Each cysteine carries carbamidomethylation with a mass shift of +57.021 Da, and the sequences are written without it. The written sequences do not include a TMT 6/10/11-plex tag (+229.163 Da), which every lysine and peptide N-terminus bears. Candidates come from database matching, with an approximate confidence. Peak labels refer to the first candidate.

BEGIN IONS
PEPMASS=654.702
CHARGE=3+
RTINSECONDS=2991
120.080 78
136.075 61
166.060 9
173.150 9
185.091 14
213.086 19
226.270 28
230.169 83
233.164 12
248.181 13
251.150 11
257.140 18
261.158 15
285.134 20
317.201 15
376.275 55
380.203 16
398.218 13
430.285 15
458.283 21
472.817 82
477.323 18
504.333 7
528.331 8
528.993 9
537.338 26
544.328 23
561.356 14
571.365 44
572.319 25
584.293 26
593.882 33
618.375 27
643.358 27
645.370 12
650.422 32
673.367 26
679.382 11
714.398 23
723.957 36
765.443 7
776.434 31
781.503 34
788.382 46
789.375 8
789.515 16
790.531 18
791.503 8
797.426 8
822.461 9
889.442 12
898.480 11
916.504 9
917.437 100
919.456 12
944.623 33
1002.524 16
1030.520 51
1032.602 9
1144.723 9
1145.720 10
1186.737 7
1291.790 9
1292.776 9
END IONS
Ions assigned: {"376.275": "y1", "477.323": "y2", "679.382": "y4", "776.434": "y5", "458.283": "b2", "571.365": "b3", "781.503": "b5", "380.203": "y5-NH3^2", "430.285": "a2", "136.075": "immonium Y", "230.169": "intact tag"}
Match: VELPLYNQPSDTK
Estimated confidence: confident
Other candidates: none
Chemical formula: C83[13C]8H146N18[15N]2O27 | Calculated monoisotopic mass: 1961.0875 Da | Intensity explained: 26% | Bond coverage: 7 of 12 | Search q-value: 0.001 | Protein: Nuclear receptor corepressor 1 (NCOR1, O75376) | Location: 261-273 | Species: Homo sapiens

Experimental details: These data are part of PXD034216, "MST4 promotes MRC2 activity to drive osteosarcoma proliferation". Sample source (organism): Homo sapiens. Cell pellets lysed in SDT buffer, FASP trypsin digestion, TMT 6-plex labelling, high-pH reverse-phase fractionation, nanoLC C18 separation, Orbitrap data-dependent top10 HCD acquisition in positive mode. Experimental condition: strain: SaOS-2; material: osteosarcoma cells; tmt mix: MST4 overexpression and empty vector control, three replicates each. Protease for the digest: trypsin. Fragmentation by HCD; spectra measured on Orbitrap Fusion.